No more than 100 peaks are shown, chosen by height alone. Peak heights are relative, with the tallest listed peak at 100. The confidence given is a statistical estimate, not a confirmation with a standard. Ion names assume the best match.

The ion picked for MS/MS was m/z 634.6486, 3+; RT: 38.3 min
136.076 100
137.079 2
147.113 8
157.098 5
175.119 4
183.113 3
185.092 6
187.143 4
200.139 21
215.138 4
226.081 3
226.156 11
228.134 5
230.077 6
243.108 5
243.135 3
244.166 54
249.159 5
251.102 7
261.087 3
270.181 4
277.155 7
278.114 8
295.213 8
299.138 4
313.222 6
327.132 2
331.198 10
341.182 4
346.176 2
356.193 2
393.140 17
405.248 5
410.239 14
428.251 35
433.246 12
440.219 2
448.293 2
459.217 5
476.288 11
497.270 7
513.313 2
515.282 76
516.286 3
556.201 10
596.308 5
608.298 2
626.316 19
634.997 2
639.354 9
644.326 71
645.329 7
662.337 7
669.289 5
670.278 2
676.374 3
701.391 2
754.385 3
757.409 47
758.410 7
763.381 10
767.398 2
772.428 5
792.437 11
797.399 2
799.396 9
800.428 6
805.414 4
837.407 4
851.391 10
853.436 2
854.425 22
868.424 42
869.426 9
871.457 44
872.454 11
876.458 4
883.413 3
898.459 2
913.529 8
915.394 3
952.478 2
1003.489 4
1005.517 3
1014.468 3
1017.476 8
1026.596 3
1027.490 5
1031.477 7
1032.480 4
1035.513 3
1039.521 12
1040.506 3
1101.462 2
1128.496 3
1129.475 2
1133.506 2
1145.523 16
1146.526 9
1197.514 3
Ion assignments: Y immonium (136.076), y5 (515.282), y6 (644.326), y2 (244.166), y7 (757.409), y8 (871.457), b7 (868.424), y4 (428.251), y8-NH3 (854.425), b2 (200.139), y6-H2O (626.316), YND internal (393.140), b9 (1145.523), y4-H2O (410.239), y8 13C (872.454), b4 (476.288), y2-H2O (226.156), y3 (331.198), YYND internal (556.201), b7-NH3 (851.391), b5 (639.354), b7 13C (869.426), b9 13C (1146.526), y1 (147.113), YN internal (278.114), b3-H2O (295.213), b8 (1031.477), y6 13C (645.329), LY internal (277.155), y5-H2O (497.270), y7 13C (758.410), b3 (313.222), ND internal (230.077), SP internal (185.092), LY-CO internal (249.159), y3-H2O^2+ (157.098), KLY internal (405.248), NL internal (228.134), LE-CO internal (215.138), YY-CO internal (299.138), b8 13C (1032.480), a8 (1003.489), LE internal (243.135), b2-NH3 (183.113), y5 13C (516.286), b8-NH3 (1014.468), b9-NH3 (1128.496), Y immonium 13C (137.079), LYY internal (440.219), y8-H2O (853.436), YY internal (327.132), a4 (448.293)
Possible peptides:
1) AKLYYNDYNLESPSPK | 0.99
PTMs: none
Elemental formula: C87H128N20O28
Mass error: +1.7 ppm
Share of listed intensity explained: 79%
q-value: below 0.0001
From protein: Beta-xylanase (SMACR_08023, A0A8S8ZT13)
Precursor neutral mass: 1900.924 Da
Likely interfering peptide: VKENNVDVELTSEDLAK/3 at m/z 634.99, with y6 (662.337), y7 (763.381), b7 (799.396), b8 (898.459), y9 (1005.517)

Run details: Taxon: Sordaria macrospora. Conditions of this sample: strain: R19027 (wild type); genotype: wild type; genome: PRJNA391581; material: mycelium; time: 7 days; medium: BMM liquid medium; method: trypsin digestion, pH 8. Digest: trypsin.